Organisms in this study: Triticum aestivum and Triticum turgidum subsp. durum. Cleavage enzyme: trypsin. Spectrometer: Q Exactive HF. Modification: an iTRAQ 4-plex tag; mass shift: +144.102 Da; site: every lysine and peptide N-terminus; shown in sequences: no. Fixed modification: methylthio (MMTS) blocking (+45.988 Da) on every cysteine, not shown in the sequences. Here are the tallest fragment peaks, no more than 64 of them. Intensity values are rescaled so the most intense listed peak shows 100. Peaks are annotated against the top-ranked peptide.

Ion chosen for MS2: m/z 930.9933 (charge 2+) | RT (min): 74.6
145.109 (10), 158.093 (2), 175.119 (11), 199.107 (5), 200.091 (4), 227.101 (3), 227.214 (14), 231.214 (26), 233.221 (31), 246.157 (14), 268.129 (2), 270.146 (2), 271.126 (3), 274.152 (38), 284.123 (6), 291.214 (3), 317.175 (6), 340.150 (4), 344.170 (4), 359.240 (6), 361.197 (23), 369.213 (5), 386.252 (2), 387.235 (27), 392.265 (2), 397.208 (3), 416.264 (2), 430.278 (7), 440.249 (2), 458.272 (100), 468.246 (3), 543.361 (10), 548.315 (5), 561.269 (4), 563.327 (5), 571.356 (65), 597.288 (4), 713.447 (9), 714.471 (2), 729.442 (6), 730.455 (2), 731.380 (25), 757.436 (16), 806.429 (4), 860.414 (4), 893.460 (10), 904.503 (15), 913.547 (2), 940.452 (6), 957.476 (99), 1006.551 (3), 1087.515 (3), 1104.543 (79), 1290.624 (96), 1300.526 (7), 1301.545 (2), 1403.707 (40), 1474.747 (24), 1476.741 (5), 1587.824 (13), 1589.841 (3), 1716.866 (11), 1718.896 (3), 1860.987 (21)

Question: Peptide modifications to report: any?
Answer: Nope.

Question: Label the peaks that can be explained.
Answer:
y1	175.119
y2	361.197
y6	731.380
y8	957.476
y9	1104.543
y10	1290.624
y11	1403.707
y12	1474.747
y13	1587.824
b1	274.152
b2	387.235
b3	458.272
b4	571.356
b5	757.436
b6	904.503
y1-NH3	158.093
y2-NH3	344.170
y8-NH3	940.452
y9-NH3	1087.515
a1	246.157
a2	359.240
a3	430.278
a4	543.361
a5	729.442
PE-CO internal	199.107
PE internal	227.101
PEG internal	284.123
PEGI internal	397.208
PEGIA internal	468.246
PEGIAE internal	597.288
whole tag	145.109

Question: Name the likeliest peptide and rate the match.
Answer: EIALWFPEGIAEWR
Match probability: 0.99

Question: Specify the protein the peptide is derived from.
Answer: Nucleoside diphosphate kinase (CFC21_011909, A0A9R1DNM5, Triticum aestivum), residues 128 to 141 (shared; other genes: 2).

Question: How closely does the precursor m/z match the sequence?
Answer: m/z (calc) = 930.9919; error = +1.5 ppm.

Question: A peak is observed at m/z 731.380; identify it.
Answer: The peak at m/z 731.380 belongs to y6, i.e. the last 6 residues (GIAEWR), charge 1+.